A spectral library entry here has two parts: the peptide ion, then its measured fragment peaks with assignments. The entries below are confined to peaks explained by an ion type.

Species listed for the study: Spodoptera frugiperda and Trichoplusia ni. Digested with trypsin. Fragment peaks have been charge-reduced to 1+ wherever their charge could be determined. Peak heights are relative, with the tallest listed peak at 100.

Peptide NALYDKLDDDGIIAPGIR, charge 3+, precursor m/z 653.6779
136.075 5 imm Y
158.093 20 a2
175.119 5 y1
186.088 15 b2
221.643 15 y4(2+)
282.146 2 b3-NH3
299.172 13 b3
425.252 10 y4-NH3
442.278 58 y4
513.315 51 y5
626.400 100 y6
796.507 13 y8
818.438 2 b7
911.534 5 y9
933.470 7 b8
1026.549 3 y10
1141.582 19 y11
1220.548 26 b11
1254.678 10 y12
1316.612 2 b12-NH3
1333.631 7 b12
1497.799 4 y14
1660.849 13 y15
1773.936 6 y16
Estimated probability: 99%

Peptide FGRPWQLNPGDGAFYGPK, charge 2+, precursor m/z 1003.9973
120.081 2 imm F
129.102 1 y1-H2O
136.076 2 imm Y
147.112 2 y1
155.081 1 internal PG
226.155 3 y2-H2O
244.166 13 y2
301.188 19 y3
333.200 1 a3
361.199 4 b3
412.199 1 internal PWQ
464.251 10 y4
611.322 6 y5
663.327 1 b12(2+)
698.840 2 b13(2+)
739.379 10 y7
772.386 3 b6
857.481 1 a7
885.471 2 b7
999.516 20 b8
1008.476 14 y10
1122.524 4 y11
1268.618 26 b11
1368.691 5 a13
1396.684 6 b13
1515.750 11 a14
1543.746 12 b14
1646.793 2 y15
1706.808 6 b15
1735.844 4 a16
1763.819 10 b16
2006.990 100 parent
Estimated probability: 99%

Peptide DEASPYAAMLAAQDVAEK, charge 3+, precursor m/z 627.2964
147.113 13 y1
217.082 45 a2
245.077 57 b2
316.114 25 b3
347.193 13 y3
403.198 13 internal PYAA
689.351 15 y6
760.390 66 y7
787.327 10 b8-H2O
805.337 32 b8
831.429 100 y8
936.373 39 b9
944.506 44 y9
Estimated probability: 99%

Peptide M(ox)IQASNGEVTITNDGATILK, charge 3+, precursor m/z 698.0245
129.102 6 y1-H2O
130.086 2 y1-NH3
147.113 11 y1
183.113 6 internal VT-H2O
187.072 4 internal GE
187.145 16 y3(2+)
201.124 3 internal VT
215.139 9 internal TI
233.132 25 a2
260.197 8 y2
261.127 12 b2
325.189 3 b3-CH4SO
373.284 4 y3
388.145 2 internal SNGE
389.188 13 b3
396.227 3 b4-CH4SO
460.224 10 b4
474.329 3 y4
547.258 7 b5
602.390 21 y6
643.282 2 b6-H2O
701.300 2 b7-NH3
717.417 15 y7
718.322 12 b7
829.355 3 b8-H2O
830.341 10 b8-NH3
831.467 23 y8
847.360 29 b8
929.415 3 b9-NH3
932.506 100 y9
946.429 7 b9
1029.466 10 b10-H2O
1045.604 16 y10
1129.609 3 y11-NH3
1146.641 29 y11
1245.727 2 y12
Estimated probability: 99%